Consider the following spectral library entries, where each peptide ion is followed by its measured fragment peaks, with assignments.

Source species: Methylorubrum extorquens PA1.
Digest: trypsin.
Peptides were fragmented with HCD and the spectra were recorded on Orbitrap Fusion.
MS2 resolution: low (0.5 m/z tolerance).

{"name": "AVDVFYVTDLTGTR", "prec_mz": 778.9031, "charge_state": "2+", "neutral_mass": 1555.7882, "mz_values": [120.11, 143.15, 157.04, 169.09, 171.06, 184.97, 187.05, 199.36, 215.17, 227.19, 244.25, 247.14, 258.08, 286.18, 289.30, 318.06, 319.69, 333.29, 357.26, 362.15, 365.19, 385.30, 396.77, 415.21, 430.89, 434.28, 451.41, 460.27, 465.01, 466.50, 498.93, 501.37, 517.08, 532.63, 547.34, 586.47, 593.41, 596.34, 618.73, 646.33, 662.57, 669.18, 675.49, 677.34, 695.51, 704.14, 711.36, 717.07, 732.47, 741.93, 763.55, 782.52, 790.97, 809.24, 845.59, 862.63, 878.59, 917.84, 959.21, 981.75, 1004.18, 1025.62, 1083.12, 1172.77], "intensity_values": [182, 249, 230, 132, 549, 107, 240, 183, 312, 166, 128, 157, 111, 1000, 119, 113, 115, 115, 319, 107, 156, 464, 109, 120, 138, 145, 169, 122, 135, 134, 270, 141, 259, 162, 272, 129, 167, 198, 119, 111, 191, 124, 108, 163, 114, 228, 121, 159, 109, 111, 310, 124, 127, 179, 144, 371, 261, 117, 114, 187, 161, 293, 121, 184], "label": ["imm(F)", "a2", "", "", "b2", "", "", "", "", "", "", "", "", "b3", "", "", "", "y3", "a4", "", "", "b4", "", "", "", "y4", "", "", "", "", "", "", "", "", "y5", "", "", "", "", "", "y6", "", "", "b6-18", "b6", "", "", "", "", "", "y7", "", "", "", "", "y8", "", "", "", "", "", "y9", "", "y10"]}
Certainty: very strong, 99%

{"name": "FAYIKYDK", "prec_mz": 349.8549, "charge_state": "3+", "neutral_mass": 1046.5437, "mz_values": [110.29, 118.15, 119.08, 120.03, 121.06, 123.06, 129.10, 130.09, 131.09, 136.03, 136.98, 147.07, 148.99, 175.11, 185.10, 191.23, 192.03, 199.15, 201.11, 202.22, 207.03, 208.10, 209.09, 219.22, 231.24, 234.18, 235.05, 242.20, 244.27, 245.36, 249.12, 250.11, 251.07, 254.14, 262.12, 267.30, 268.57, 277.38, 284.97, 292.03, 301.49, 303.20, 401.96, 405.43, 406.52, 407.30, 408.29, 415.74, 425.25, 426.36, 444.35, 445.62, 451.16, 454.42, 458.42, 472.40, 520.48, 535.46, 553.41, 554.60, 585.63, 648.50, 666.47, 667.65], "intensity_values": [18, 21, 23, 1000, 100, 29, 340, 128, 21, 510, 67, 104, 19, 55, 40, 83, 20, 28, 25, 27, 209, 40, 18, 33, 25, 55, 79, 52, 20, 31, 98, 35, 30, 22, 92, 23, 20, 29, 22, 19, 20, 35, 24, 41, 21, 38, 24, 64, 151, 52, 29, 18, 36, 25, 31, 33, 18, 29, 70, 44, 24, 30, 116, 47], "label": ["", "", "", "imm(F)", "", "", "y1-18", "", "", "imm(Y)", "", "y1", "", "", "", "a2", "", "", "", "", "", "", "", "b2", "", "", "", "", "", "", "", "", "", "", "y2", "", "", "", "", "", "", "", "", "", "", "", "", "", "y3", "y3 M+1", "", "", "", "", "", "", "", "", "y4", "", "", "", "y5", "y5 M+1"]}
Certainty: very strong, 99%

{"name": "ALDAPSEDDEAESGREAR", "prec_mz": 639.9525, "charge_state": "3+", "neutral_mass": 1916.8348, "mz_values": [157.06, 159.21, 185.11, 215.23, 226.10, 229.21, 243.20, 246.18, 258.28, 261.04, 263.23, 300.20, 301.40, 325.14, 326.22, 328.33, 343.25, 346.20, 371.09, 374.34, 438.53, 464.55, 469.86, 502.98, 509.43, 510.47, 516.66, 517.33, 518.24, 519.03, 540.33, 560.40, 561.72, 576.34, 582.88, 605.52, 617.84, 618.57, 629.02, 631.35, 632.05, 674.06, 689.47, 694.04, 710.09, 717.37, 726.17, 756.91, 765.99, 774.43, 775.04, 777.67, 800.85, 810.15, 811.08, 824.14, 858.49, 859.27, 860.13, 867.62, 868.72, 937.44, 1017.74, 1302.74], "intensity_values": [353, 46, 184, 129, 42, 48, 75, 125, 32, 31, 37, 355, 76, 36, 68, 39, 111, 41, 43, 31, 60, 40, 44, 146, 57, 40, 428, 179, 65, 68, 97, 112, 32, 29, 74, 30, 163, 99, 34, 111, 106, 31, 104, 37, 43, 30, 280, 41, 48, 1000, 677, 46, 56, 426, 50, 30, 47, 47, 42, 552, 40, 41, 31, 40], "label": ["a2 or y1-18", "", "b2", "", "", "y2-17", "", "y2", "", "", "", "b3", "", "", "", "", "a4", "", "b4", "", "", "", "", "y9(2+)", "", "", "y14(3+)", "", "", "", "y15(3+)", "y10(2+)", "", "", "", "", "y11(2+)", "", "", "", "", "", "", "", "", "", "y13(2+)", "", "", "y14(2+)", "", "", "", "y15(2+)", "", "", "", "", "", "y16(2+)", "", "", "", ""]}
Certainty: very strong, 99%

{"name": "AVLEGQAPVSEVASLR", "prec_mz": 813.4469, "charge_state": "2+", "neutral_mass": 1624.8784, "mz_values": [143.04, 154.67, 183.24, 187.19, 197.07, 211.17, 215.16, 217.12, 243.15, 257.66, 284.32, 285.11, 288.21, 294.31, 296.90, 300.18, 312.18, 314.21, 318.19, 328.20, 342.11, 375.26, 383.07, 385.28, 386.27, 413.29, 427.28, 428.41, 430.58, 439.16, 468.45, 470.39, 479.32, 480.08, 496.37, 498.30, 499.50, 510.34, 528.38, 529.35, 539.46, 553.34, 569.50, 578.30, 579.42, 590.95, 597.48, 598.61, 627.51, 652.43, 657.52, 672.04, 718.42, 719.57, 728.78, 761.56, 795.60, 802.80, 827.58, 957.61, 958.52, 1028.70, 1113.83, 1213.69], "intensity_values": [19, 23, 75, 29, 19, 58, 21, 147, 51, 22, 51, 23, 32, 78, 20, 34, 311, 21, 152, 20, 22, 59, 25, 46, 20, 46, 38, 50, 20, 22, 26, 37, 24, 20, 86, 92, 32, 77, 1000, 33, 22, 18, 52, 20, 157, 20, 666, 31, 56, 31, 26, 18, 27, 20, 19, 50, 32, 24, 19, 260, 23, 59, 19, 19], "label": ["", "", "", "", "", "", "", "", "", "", "b3", "", "y2", "", "", "", "", "", "", "", "", "y3", "", "a4", "", "b4", "", "y4-18", "", "", "", "b5", "", "", "", "", "", "", "y5-17", "y5-17 M+1", "", "", "", "", "", "", "", "", "", "b7-17", "y6-17", "", "", "", "", "y7", "", "", "", "y9", "y9 M+1", "y10", "", ""]}
Certainty: very strong, 99%

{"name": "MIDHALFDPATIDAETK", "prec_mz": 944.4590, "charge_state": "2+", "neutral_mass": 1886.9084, "mz_values": [120.23, 129.21, 147.10, 230.18, 248.11, 253.24, 298.22, 324.26, 381.29, 448.33, 469.35, 497.47, 540.44, 541.24, 545.01, 554.96, 556.26, 563.42, 568.44, 569.39, 584.40, 587.16, 590.10, 591.12, 593.53, 598.59, 625.59, 674.24, 676.74, 681.45, 685.52, 691.70, 694.63, 697.76, 706.69, 723.13, 737.70, 756.68, 765.11, 800.72, 805.98, 822.65, 828.67, 829.74, 838.17, 912.04, 922.94, 925.49, 927.56, 935.61, 940.51, 946.49, 951.60, 1003.34, 1020.98, 1060.71, 1123.77, 1173.93, 1207.75, 1208.82, 1209.85, 1320.79, 1321.75, 1391.86], "intensity_values": [149, 147, 255, 138, 325, 153, 102, 212, 122, 500, 357, 480, 336, 108, 107, 114, 108, 225, 1000, 147, 164, 114, 115, 142, 122, 106, 125, 103, 171, 493, 119, 111, 118, 103, 198, 304, 103, 138, 617, 154, 126, 385, 719, 296, 193, 134, 124, 133, 259, 389, 223, 354, 105, 104, 137, 450, 102, 115, 634, 178, 159, 677, 133, 317], "label": ["imm(F)", "y1-18", "y1", "", "y2", "", "", "", "", "y4", "a4", "b4", "a5", "", "", "", "", "y5", "b5", "b5 M+1", "", "", "", "", "", "", "", "", "y6", "b6", "", "", "", "", "", "", "", "", "y14(2+)", "", "", "y15(2+)", "b7", "b7 M+1", "", "", "", "b8-18", "y9-18", "precursor-18(2+)", "", "", "", "", "", "y10", "", "", "y11", "y11 M+1", "", "y12", "y12 M+1", "y13"]}
Certainty: very strong, 99%

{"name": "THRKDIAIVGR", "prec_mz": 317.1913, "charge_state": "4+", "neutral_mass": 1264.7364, "mz_values": [112.13, 116.07, 129.06, 130.07, 136.06, 157.07, 158.11, 166.17, 172.06, 173.04, 175.13, 195.13, 197.25, 215.15, 222.13, 232.08, 233.12, 237.41, 239.13, 254.02, 256.04, 265.31, 269.19, 270.99, 273.10, 274.00, 278.50, 280.73, 281.82, 282.88, 297.37, 299.04, 299.93, 302.16, 304.91, 310.57, 311.42, 319.74, 331.28, 332.28, 333.22, 346.20, 347.33, 353.62, 354.43, 355.23, 356.24, 361.36, 362.18, 366.94, 367.90, 375.88, 388.47, 389.51, 397.83, 403.55, 410.53, 411.97, 412.94, 454.33, 458.26, 584.52, 638.54, 639.48], "intensity_values": [93, 108, 269, 114, 140, 195, 192, 97, 97, 117, 547, 145, 88, 280, 92, 1000, 129, 92, 176, 94, 89, 88, 117, 101, 93, 87, 144, 138, 96, 124, 93, 223, 158, 94, 394, 110, 138, 373, 875, 176, 141, 109, 183, 275, 212, 450, 103, 317, 142, 122, 90, 229, 92, 110, 242, 123, 97, 415, 115, 173, 120, 161, 143, 91], "label": ["", "", "", "", "", "", "", "", "", "", "y1", "", "", "", "", "y2", "", "", "b2", "", "", "", "", "", "", "", "", "", "", "", "", "", "", "", "", "", "", "b5(2+)", "y3", "", "", "", "", "", "", "", "", "", "", "", "", "", "", "", "", "", "", "b7(2+)", "", "", "", "", "", ""]}
Certainty: very strong, 99%